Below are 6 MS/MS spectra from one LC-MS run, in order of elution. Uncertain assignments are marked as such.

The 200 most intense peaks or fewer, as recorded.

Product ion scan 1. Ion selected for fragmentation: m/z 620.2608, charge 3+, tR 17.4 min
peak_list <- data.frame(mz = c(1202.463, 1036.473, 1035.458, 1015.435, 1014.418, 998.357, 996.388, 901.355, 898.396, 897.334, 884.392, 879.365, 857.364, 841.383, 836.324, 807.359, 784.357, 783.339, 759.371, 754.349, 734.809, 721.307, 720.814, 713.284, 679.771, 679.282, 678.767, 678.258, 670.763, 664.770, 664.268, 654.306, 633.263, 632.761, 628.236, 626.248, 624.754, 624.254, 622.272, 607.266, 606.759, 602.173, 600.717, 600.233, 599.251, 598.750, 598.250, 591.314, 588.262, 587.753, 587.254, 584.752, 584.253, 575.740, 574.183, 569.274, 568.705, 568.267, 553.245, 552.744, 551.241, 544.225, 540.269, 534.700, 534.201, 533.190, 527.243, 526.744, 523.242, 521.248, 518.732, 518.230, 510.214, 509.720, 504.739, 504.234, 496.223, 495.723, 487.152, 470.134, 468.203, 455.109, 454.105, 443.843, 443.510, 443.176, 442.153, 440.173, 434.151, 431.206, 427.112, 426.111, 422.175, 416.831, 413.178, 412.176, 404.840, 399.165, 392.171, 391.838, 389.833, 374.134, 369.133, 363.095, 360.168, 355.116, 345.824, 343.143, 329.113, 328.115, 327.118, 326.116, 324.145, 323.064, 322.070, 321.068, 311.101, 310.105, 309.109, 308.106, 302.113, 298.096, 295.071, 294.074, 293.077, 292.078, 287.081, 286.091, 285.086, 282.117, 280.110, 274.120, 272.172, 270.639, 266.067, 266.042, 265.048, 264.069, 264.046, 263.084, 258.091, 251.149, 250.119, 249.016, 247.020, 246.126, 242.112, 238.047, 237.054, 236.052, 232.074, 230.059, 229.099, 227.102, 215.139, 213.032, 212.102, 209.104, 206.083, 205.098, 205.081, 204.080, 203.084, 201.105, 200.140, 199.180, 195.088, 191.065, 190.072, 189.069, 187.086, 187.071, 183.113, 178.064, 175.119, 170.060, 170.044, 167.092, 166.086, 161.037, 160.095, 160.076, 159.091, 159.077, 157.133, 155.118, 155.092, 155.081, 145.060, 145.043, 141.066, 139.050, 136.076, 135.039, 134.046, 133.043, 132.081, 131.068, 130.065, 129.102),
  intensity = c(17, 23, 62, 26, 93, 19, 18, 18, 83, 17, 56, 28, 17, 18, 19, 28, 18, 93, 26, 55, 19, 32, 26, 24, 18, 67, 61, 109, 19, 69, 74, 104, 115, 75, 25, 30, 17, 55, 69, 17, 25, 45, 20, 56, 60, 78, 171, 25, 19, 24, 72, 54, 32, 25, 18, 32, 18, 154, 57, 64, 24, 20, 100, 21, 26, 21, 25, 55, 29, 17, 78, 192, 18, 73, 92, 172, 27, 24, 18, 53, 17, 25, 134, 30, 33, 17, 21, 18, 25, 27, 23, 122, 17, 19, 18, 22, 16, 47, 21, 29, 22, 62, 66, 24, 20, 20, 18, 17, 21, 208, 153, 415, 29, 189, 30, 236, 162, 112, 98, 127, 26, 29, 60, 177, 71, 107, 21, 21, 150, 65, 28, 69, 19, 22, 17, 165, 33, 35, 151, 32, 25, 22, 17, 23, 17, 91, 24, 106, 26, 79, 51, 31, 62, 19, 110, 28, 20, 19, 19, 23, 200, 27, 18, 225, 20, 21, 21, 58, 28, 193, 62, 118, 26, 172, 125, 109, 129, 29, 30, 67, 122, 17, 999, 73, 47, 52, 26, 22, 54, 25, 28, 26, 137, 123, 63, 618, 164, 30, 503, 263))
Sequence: KAC[Carbamidomethyl]AHWSGHC[Carbamidomethyl]C[Carbamidomethyl]LWDA
Est. probability: 99%
Molecular formula: C79H111N25O22S3 | Intensity explained: 29%
Assigned peaks: [(205.081, "y2+"), (504.234, "y4+"), (664.268, "y5+"), (200.140, "b2+"), (360.168, "b3+"), (431.206, "b4+"), (568.267, "b5+"), (754.349, "b6+"), (841.383, "b7+"), (898.396, "b8+"), (1035.458, "b9+"), (518.230, "b9++"), (598.250, "b10++"), (678.258, "b11++"), (734.809, "b12++"), (187.071, "y2-H2O+"), (183.113, "b2-NH3+"), (343.143, "b3-NH3+"), (551.241, "b5-NH3+"), (509.720, "b9-NH3++"), (540.269, "a5+"), (282.117, "internal-SGH"), (355.116, "internal-GHC[Carbamidomethyl]"), (369.133, "internal-C[Carbamidomethyl]AH"), (434.151, "internal-C[Carbamidomethyl]C[Carbamidomethyl]L"), (440.173, "internal-AC[Carbamidomethyl]AH"), (442.153, "internal-SGHC[Carbamidomethyl]"), (133.043, "C(cam) immonium"), (159.091, "W immonium"), (134.046, "C(cam) immonium isotope"), (160.095, "W immonium isotope"), (206.083, "y2+ isotope"), (518.732, "b9++ isotope"), (569.274, "b5+ isotope"), (598.750, "b10++ isotope"), (599.251, "b10++ 2nd isotope")]

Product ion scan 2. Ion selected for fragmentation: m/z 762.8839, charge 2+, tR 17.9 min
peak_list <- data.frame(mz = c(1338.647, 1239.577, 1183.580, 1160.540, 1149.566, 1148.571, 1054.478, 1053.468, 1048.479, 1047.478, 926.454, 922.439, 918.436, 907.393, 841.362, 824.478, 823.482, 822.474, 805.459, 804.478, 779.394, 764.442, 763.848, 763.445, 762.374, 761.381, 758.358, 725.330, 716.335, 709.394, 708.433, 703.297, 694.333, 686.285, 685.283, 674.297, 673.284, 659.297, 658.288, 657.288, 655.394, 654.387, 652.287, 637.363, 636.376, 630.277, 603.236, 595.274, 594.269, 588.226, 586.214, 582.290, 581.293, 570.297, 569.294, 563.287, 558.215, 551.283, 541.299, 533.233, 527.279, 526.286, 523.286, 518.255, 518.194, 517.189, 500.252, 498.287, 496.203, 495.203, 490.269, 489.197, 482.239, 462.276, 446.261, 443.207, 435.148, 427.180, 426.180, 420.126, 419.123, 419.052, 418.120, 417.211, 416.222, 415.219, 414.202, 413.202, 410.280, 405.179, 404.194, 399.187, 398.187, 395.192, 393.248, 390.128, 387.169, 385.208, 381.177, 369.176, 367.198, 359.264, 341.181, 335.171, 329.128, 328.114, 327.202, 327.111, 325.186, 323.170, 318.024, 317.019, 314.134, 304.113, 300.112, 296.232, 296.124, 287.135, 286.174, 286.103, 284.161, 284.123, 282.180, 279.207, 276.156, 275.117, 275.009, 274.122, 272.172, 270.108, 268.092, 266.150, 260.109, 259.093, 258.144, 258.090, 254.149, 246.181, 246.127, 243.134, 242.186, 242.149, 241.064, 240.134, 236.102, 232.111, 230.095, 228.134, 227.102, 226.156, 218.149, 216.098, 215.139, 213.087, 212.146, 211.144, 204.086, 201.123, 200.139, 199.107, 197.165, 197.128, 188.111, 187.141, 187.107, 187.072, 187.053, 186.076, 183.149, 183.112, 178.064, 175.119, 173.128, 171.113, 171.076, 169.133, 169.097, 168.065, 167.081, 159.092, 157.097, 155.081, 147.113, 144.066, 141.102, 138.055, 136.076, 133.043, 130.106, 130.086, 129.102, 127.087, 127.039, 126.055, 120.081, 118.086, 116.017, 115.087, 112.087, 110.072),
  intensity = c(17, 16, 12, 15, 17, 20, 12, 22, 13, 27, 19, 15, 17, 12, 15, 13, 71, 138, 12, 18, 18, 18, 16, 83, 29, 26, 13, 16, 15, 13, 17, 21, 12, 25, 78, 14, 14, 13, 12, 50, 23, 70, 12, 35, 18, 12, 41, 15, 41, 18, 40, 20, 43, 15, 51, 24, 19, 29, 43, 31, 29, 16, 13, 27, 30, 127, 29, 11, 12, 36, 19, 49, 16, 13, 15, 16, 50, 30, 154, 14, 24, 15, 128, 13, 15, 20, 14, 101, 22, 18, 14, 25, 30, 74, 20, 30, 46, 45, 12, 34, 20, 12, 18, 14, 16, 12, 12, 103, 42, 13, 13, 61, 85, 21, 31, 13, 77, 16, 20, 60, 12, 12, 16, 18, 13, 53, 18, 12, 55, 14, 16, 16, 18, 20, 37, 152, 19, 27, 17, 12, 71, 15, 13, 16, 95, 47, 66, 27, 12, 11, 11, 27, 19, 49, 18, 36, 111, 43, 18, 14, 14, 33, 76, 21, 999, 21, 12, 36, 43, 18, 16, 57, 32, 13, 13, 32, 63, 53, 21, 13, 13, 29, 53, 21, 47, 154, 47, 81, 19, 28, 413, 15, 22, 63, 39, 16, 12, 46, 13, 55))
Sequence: LKPDTVPAPC[Carbamidomethyl]C[Carbamidomethyl]VPA
Est. probability: 50%
Competing matches: other, probability 50%
Assigned peaks: [(187.107, "y2+"), (286.174, "y3+"), (703.297, "y6+"), (242.186, "b2+"), (654.387, "b6+"), (822.474, "b8+"), (1239.577, "b11+"), (1338.647, "b12+"), (169.097, "y2-H2O+"), (1053.468, "y10-H2O+"), (636.376, "b6-H2O+"), (637.363, "b6-NH3+"), (804.478, "b8-H2O+"), (805.459, "b8-NH3+"), (266.150, "internal-PAP"), (296.124, "internal-PDT-H2O"), (314.134, "internal-PDT"), (329.128, "internal-APC[Carbamidomethyl]"), (341.181, "internal-KPD"), (413.202, "internal-PDTV"), (418.120, "internal-PC[Carbamidomethyl]C[Carbamidomethyl]"), (426.180, "internal-PAPC[Carbamidomethyl]"), (517.189, "internal-PC[Carbamidomethyl]C[Carbamidomethyl]V"), (581.293, "internal-PDTVPA"), (586.214, "internal-PAPC[Carbamidomethyl]C[Carbamidomethyl]"), (685.283, "internal-PAPC[Carbamidomethyl]C[Carbamidomethyl]V"), (133.043, "C(cam) immonium"), (188.111, "y2+ isotope"), (414.202, "internal-PDTV isotope"), (419.123, "internal-PC[Carbamidomethyl]C[Carbamidomethyl] isotope"), (420.126, "internal-PC[Carbamidomethyl]C[Carbamidomethyl] 2nd isotope"), (427.180, "internal-PAPC[Carbamidomethyl] isotope"), (518.194, "internal-PC[Carbamidomethyl]C[Carbamidomethyl]V isotope"), (655.394, "b6+ isotope"), (686.285, "internal-PAPC[Carbamidomethyl]C[Carbamidomethyl]V isotope"), (823.482, "b8+ isotope"), (824.478, "b8+ 2nd isotope"), (1054.478, "y10-H2O+ isotope")]

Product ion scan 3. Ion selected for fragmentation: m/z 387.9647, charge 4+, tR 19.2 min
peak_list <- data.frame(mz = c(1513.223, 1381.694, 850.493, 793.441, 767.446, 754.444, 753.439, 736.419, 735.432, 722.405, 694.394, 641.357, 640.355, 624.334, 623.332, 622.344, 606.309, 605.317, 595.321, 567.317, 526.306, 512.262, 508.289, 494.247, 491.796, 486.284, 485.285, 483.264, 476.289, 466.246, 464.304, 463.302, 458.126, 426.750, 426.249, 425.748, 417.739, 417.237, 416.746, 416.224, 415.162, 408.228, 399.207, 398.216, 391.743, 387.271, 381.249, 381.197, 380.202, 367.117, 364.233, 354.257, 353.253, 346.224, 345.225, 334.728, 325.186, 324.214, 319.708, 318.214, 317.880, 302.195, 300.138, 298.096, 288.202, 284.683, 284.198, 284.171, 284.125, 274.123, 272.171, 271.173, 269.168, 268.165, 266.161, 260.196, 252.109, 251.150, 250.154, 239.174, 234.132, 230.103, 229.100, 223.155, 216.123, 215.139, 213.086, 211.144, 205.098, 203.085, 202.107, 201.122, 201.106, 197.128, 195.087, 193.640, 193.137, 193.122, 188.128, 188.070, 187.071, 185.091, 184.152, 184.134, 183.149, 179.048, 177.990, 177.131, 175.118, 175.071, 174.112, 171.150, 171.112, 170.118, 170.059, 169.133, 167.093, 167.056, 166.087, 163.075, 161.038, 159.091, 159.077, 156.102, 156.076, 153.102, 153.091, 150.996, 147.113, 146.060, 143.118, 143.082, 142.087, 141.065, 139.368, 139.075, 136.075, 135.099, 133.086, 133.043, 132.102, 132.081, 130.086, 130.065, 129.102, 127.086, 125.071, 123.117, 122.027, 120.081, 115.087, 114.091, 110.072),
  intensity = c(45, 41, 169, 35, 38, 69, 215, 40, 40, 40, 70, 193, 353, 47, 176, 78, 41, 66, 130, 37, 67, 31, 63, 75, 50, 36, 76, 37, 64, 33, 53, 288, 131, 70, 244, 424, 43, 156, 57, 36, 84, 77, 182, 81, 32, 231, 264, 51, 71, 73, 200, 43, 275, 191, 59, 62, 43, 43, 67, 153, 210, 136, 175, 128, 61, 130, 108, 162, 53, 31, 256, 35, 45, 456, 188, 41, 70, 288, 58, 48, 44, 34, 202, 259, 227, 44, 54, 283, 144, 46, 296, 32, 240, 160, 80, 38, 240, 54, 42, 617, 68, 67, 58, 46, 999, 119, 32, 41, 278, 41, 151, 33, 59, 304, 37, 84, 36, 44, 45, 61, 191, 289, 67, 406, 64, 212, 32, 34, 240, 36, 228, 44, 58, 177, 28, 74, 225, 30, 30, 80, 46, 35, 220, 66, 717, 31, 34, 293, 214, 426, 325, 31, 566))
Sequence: IGIPMADPINKNHK at M+1
Est. probability: 99%
Molecular formula: C68H114N20O19S | Intensity explained: 34%
Assigned peaks: [(147.113, "y1+"), (284.171, "y2+"), (398.216, "y3+"), (526.306, "y4+"), (640.355, "y5+"), (753.439, "y6+"), (850.493, "y7+"), (425.748, "y7++"), (483.264, "y8++"), (171.112, "b2+"), (284.198, "b3+"), (381.249, "b4+"), (129.102, "y1-H2O+"), (130.086, "y1-NH3+"), (266.161, "y2-H2O+"), (380.202, "y3-H2O+"), (623.332, "y5-NH3+"), (736.419, "y6-NH3+"), (417.237, "y7-NH3++"), (153.102, "b2-H2O+"), (143.118, "a2+"), (353.253, "a4+"), (268.165, "internal-GIP"), (284.125, "internal-ADP"), (300.138, "internal-PMA"), (325.186, "internal-PIN"), (399.207, "internal-GIPM"), (415.162, "internal-PMAD"), (494.247, "internal-NKNH"), (110.072, "H immonium"), (269.168, "internal-GIP isotope"), (354.257, "a4+ isotope"), (417.739, "y7-NH3++ isotope"), (426.249, "y7++ isotope"), (426.750, "y7++ 2nd isotope"), (624.334, "y5-NH3+ isotope"), (641.357, "y5+ isotope"), (754.444, "y6+ isotope")]

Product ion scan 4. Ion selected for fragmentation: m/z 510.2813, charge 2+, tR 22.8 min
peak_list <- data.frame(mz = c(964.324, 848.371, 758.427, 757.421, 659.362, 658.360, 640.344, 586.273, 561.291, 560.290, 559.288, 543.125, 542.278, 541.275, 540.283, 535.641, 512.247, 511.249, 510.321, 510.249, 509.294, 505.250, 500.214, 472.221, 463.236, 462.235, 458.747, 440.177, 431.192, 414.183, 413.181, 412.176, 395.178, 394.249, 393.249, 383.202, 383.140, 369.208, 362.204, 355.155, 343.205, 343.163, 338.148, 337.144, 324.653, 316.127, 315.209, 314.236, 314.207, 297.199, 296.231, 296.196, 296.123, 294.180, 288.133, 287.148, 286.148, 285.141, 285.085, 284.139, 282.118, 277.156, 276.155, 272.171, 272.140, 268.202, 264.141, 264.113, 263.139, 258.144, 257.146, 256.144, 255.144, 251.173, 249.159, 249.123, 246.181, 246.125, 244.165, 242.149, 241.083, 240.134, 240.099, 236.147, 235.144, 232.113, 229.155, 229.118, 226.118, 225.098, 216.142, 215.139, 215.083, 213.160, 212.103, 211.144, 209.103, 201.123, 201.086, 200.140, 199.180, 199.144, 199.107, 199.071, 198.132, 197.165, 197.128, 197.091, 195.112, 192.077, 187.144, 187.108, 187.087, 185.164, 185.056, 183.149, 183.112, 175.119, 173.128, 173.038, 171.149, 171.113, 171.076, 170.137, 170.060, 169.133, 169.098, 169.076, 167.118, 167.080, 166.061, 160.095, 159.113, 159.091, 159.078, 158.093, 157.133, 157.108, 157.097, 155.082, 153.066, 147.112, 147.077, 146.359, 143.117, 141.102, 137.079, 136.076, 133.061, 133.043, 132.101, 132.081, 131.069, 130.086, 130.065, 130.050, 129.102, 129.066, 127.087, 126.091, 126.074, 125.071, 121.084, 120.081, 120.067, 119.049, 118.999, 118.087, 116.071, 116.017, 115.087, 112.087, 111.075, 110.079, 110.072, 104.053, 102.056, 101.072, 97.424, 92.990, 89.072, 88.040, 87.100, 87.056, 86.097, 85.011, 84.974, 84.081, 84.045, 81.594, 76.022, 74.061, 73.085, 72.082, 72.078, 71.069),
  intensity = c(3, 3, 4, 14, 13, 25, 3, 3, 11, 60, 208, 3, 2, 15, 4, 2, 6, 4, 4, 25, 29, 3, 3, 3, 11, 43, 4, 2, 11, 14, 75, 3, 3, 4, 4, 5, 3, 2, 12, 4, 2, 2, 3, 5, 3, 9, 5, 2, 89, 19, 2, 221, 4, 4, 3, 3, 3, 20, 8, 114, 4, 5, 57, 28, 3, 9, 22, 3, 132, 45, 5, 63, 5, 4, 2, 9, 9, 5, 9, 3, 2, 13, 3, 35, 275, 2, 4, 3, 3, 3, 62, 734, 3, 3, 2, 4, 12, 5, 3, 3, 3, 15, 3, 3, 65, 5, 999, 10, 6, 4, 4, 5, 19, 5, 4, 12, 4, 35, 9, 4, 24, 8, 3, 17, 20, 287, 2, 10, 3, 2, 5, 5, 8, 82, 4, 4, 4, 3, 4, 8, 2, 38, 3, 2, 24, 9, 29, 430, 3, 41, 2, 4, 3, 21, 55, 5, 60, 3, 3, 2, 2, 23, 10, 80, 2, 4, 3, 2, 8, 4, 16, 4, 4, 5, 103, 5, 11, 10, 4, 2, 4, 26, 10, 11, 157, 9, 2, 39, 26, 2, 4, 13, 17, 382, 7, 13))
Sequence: VYVVPWEK
Est. probability: 95%
Molecular formula: C51H74N10O12 | Intensity explained: 39%
Assigned peaks: [(147.112, "y1+"), (276.155, "y2+"), (462.235, "y3+"), (559.288, "y4+"), (658.360, "y5+"), (757.421, "y6+"), (263.139, "b2+"), (362.204, "b3+"), (129.102, "y1-H2O+"), (130.086, "y1-NH3+"), (258.144, "y2-H2O+"), (541.275, "y4-H2O+"), (640.344, "y5-H2O+"), (235.144, "a2+"), (296.196, "internal-VVP"), (413.181, "internal-PWE"), (512.247, "internal-VPWE"), (72.082, "V immonium"), (84.045, "E-H2O immonium"), (84.081, "K-NH3 immonium"), (102.056, "E immonium"), (136.076, "Y immonium"), (159.091, "W immonium"), (73.085, "V immonium isotope"), (137.079, "Y immonium isotope"), (160.095, "W immonium isotope"), (236.147, "a2+ isotope"), (264.141, "b2+ isotope"), (277.156, "y2+ isotope"), (297.199, "internal-VVP isotope"), (414.183, "internal-PWE isotope"), (463.236, "y3+ isotope"), (542.278, "y4-H2O+ isotope"), (560.290, "y4+ isotope"), (561.291, "y4+ 2nd isotope"), (659.362, "y5+ isotope"), (758.427, "y6+ isotope")]

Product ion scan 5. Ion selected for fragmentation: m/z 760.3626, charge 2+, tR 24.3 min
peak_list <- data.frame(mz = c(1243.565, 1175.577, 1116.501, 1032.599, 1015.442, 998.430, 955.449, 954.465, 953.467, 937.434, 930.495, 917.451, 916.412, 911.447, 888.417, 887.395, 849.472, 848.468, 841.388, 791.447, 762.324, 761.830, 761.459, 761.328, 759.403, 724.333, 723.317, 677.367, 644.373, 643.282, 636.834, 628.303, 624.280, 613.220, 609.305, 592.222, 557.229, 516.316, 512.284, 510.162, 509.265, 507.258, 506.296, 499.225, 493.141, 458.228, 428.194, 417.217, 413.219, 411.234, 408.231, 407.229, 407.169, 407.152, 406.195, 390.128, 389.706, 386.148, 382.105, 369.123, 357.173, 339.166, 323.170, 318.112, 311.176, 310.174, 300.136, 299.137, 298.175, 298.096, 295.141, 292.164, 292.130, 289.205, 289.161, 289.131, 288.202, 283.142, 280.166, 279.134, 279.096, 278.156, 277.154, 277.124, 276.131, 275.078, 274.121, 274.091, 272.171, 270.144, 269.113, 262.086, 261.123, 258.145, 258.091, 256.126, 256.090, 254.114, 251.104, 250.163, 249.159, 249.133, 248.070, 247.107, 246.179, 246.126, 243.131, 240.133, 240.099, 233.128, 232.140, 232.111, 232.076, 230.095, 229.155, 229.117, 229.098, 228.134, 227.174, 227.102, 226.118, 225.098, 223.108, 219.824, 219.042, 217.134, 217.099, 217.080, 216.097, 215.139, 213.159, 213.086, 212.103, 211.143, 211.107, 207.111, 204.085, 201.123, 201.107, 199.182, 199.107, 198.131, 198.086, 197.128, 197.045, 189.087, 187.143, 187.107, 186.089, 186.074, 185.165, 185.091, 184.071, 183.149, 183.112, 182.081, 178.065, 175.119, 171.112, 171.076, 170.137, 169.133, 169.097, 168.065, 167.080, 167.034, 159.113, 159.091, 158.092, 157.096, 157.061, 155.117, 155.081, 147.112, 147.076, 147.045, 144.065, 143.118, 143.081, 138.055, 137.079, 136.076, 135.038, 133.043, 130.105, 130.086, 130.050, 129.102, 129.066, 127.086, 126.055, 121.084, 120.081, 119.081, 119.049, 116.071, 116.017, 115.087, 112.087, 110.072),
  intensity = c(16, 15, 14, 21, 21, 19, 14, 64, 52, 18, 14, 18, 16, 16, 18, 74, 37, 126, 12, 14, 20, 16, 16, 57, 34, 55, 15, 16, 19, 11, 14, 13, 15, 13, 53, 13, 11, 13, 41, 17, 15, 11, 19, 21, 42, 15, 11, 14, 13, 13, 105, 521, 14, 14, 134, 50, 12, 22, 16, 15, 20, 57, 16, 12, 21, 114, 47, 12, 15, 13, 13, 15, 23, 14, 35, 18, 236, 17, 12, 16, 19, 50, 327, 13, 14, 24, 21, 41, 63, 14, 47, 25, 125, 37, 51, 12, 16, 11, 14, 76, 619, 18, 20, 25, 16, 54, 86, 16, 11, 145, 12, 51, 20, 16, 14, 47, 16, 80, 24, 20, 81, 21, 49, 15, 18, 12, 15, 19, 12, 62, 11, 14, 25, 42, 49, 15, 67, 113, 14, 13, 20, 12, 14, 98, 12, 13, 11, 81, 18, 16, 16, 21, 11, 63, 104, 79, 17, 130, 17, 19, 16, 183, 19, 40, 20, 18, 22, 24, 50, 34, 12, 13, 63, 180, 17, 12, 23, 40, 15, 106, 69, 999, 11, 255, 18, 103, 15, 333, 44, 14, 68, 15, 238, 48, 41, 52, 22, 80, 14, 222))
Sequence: YLEVQYDCVPYK
Est. probability: 99%
Molecular formula: C71H102N14O21S | Intensity explained: 40%
Assigned peaks: [(147.112, "y1+"), (310.174, "y2+"), (407.229, "y3+"), (506.296, "y4+"), (609.305, "y5+"), (724.333, "y6+"), (887.395, "y7+"), (1243.565, "y10+"), (277.154, "b2+"), (406.195, "b3+"), (129.102, "y1-H2O+"), (130.086, "y1-NH3+"), (292.164, "y2-H2O+"), (998.430, "y8-NH3+"), (499.225, "y8-H2O++"), (249.159, "a2+"), (300.136, "internal-CVP"), (318.112, "internal-DCV"), (382.105, "internal-YDC"), (407.152, "internal-QYD"), (510.162, "internal-QYDC"), (136.076, "Y immonium"), (130.105, "y1-H2O+ isotope"), (137.079, "Y immonium isotope"), (250.163, "a2+ isotope"), (278.156, "b2+ isotope"), (311.176, "y2+ isotope"), (408.231, "y3+ isotope")]

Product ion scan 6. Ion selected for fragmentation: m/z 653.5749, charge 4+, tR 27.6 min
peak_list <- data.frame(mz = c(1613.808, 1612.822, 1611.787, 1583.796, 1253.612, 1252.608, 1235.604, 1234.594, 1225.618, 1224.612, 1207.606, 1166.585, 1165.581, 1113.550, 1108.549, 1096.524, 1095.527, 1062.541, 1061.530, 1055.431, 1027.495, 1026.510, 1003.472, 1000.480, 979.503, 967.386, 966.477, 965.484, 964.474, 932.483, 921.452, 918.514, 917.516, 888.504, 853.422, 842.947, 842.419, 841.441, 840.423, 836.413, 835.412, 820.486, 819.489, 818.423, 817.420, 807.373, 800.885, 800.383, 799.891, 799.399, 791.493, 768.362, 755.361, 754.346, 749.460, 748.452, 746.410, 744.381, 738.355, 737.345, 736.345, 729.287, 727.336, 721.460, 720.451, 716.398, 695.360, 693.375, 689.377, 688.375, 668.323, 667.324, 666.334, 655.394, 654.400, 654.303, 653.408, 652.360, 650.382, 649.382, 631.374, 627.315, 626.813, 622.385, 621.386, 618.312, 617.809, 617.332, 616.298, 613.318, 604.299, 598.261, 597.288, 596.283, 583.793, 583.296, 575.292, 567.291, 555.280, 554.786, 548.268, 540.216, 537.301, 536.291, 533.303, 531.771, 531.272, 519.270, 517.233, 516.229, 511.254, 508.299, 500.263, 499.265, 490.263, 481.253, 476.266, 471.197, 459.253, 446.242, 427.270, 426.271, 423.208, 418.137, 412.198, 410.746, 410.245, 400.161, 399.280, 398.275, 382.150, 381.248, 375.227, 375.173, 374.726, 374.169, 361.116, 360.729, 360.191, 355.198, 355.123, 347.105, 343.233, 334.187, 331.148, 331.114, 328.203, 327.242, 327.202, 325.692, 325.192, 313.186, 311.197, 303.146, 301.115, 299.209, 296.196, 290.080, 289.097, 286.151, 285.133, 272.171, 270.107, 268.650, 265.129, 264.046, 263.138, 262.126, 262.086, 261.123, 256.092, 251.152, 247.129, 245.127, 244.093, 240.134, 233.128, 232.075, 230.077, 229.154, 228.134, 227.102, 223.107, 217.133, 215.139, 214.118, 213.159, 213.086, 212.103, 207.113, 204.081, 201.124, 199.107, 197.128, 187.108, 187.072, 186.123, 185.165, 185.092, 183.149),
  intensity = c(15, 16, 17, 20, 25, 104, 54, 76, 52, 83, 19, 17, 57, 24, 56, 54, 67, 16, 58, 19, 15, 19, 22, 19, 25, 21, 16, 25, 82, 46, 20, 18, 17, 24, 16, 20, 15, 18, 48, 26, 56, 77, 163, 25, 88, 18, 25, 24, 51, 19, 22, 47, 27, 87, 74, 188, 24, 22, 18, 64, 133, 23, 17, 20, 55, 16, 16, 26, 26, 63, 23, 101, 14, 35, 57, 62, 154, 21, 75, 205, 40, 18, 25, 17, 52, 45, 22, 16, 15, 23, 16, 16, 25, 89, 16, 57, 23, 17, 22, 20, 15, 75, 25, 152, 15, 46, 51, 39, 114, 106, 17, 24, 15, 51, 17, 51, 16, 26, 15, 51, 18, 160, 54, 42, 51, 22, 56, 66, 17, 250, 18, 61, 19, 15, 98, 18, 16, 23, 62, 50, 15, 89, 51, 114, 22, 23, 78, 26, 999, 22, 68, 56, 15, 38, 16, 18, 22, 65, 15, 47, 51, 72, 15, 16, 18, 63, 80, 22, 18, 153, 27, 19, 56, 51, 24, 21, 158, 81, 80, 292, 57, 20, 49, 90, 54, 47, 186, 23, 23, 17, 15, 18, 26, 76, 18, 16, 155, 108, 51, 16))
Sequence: ERHIIVAC[Carbamidomethyl]EGSPYVPVHFDASVE
Est. probability: 99%
Molecular formula: C116H175N31O36S | Intensity explained: 33%
Assigned peaks: [(247.129, "y2+"), (1000.480, "y9+"), (286.151, "b2+"), (423.208, "b3+"), (536.291, "b4+"), (268.650, "b4++"), (649.382, "b5+"), (325.192, "b5++"), (217.133, "b5+++"), (748.452, "b6+"), (374.726, "b6++"), (819.489, "b7+"), (410.245, "b7++"), (979.503, "b8+"), (490.263, "b8++"), (1108.549, "b9+"), (554.786, "b9++"), (1165.581, "b10+"), (583.296, "b10++"), (1252.608, "b11+"), (626.813, "b11++"), (1611.787, "b14+"), (519.270, "b4-NH3+"), (631.374, "b5-H2O+"), (481.253, "b8-H2O++"), (1234.594, "b11-H2O+"), (617.809, "b11-H2O++"), (666.334, "b12-H2O++"), (964.474, "b17-NH3++"), (1095.527, "b19-NH3++"), (508.299, "a4+"), (621.386, "a5+"), (720.451, "a6+"), (791.493, "a7+"), (1224.612, "a11+"), (1583.796, "a14+"), (296.196, "internal-VPV"), (334.187, "internal-PVH"), (347.105, "internal-C[Carbamidomethyl]EG"), (360.191, "internal-PYV"), (361.116, "internal-AC[Carbamidomethyl]E"), (400.161, "internal-HFD"), (418.137, "internal-AC[Carbamidomethyl]EG"), (471.197, "internal-HFDA"), (596.283, "internal-PVHFD"), (667.324, "internal-PVHFDA"), (693.375, "internal-PYVPVH"), (325.692, "b5++ isotope"), (375.227, "b6++ isotope"), (410.746, "b7++ isotope"), (583.793, "b10++ isotope"), (597.288, "internal-PVHFD isotope"), (622.385, "a5+ isotope"), (627.315, "b11++ isotope"), (650.382, "b5+ isotope"), (668.323, "internal-PVHFDA isotope"), (721.460, "a6+ isotope"), (749.460, "b6+ isotope"), (820.486, "b7+ isotope"), (1166.585, "b10+ isotope"), (1225.618, "a11+ isotope"), (1235.604, "b11-H2O+ isotope"), (1253.612, "b11+ isotope")]

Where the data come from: Sample origin: Homo sapiens. Formulations dissolved in 50 mM TEAB, reduced with DTT, alkylated with iodoacetamide, trypsin-digested overnight; LC-MS/MS on a Q Exactive. Digestion: trypsin. Instrument and fragmentation method: Q Exactive, HCD.